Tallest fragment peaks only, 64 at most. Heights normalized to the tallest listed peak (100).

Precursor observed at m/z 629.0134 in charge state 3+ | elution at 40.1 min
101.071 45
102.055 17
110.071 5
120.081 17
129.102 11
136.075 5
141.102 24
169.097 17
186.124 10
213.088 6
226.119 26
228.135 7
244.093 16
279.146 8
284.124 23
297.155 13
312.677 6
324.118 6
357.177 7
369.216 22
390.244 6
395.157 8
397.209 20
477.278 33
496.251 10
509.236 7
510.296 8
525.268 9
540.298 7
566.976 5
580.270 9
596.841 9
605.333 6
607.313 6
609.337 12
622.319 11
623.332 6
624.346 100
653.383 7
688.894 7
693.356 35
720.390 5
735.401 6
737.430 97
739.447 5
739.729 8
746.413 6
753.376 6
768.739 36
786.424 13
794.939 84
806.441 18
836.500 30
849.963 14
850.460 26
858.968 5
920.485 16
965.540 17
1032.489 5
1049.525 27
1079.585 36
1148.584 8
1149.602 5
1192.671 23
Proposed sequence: APQPDAIINEVIFSSRK
Conf.: 0.98
PTMs: none
Elemental formula: C84H137N23O26
Calculated monoisotopic mass: 1884.0105 Da
Backbone bonds with an ion: 14 of 16
Order not fixed by the main ion series: S15-K17
Peak annotations: {"101.071": "imm Q", "102.055": "imm E", "120.081": "imm F", "129.102": "y1-18", "141.102": "a2", "169.097": "b2", "213.088": "internal PD", "226.119": "internal PQ", "228.135": "internal IN", "244.093": "internal NE", "279.146": "b3-18", "284.124": "internal PDA", "297.155": "b3", "312.677": "y5(2+)", "357.177": "internal INE", "369.216": "y6(2+)", "390.244": "y3", "397.209": "internal PDAI", "477.278": "y4", "509.236": "b5", "510.296": "internal PDAII", "540.298": "y9(2+)", "580.270": "b6", "596.841": "y10(2+)", "605.333": "y16(3+)", "622.319": "internal PQPDAI", "623.332": "parent-17(3+)", "624.346": "y5", "653.383": "y11(2+)", "688.894": "y12(2+)", "693.356": "b7", "737.430": "y6", "746.413": "y13(2+)", "786.424": "y14-17(2+)", "794.939": "y14(2+)", "806.441": "b8", "836.500": "y7", "849.963": "y15-18(2+)", "850.460": "y15-17(2+)", "858.968": "y15(2+)", "920.485": "b9", "965.540": "y8", "1049.525": "b10", "1079.585": "y9", "1192.671": "y10"}

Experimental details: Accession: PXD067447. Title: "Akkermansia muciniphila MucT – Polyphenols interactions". The sample derives from Akkermansia muciniphila ATCC BAA-835. Sample details: strain: MucT (ATCC BAA-835); material: cells; medium: basal medium; treatment: vehicle control; time: 21 h. The digestion used trypsin. Peptides were fragmented with HCD and the spectra were recorded on Orbitrap Exploris 480.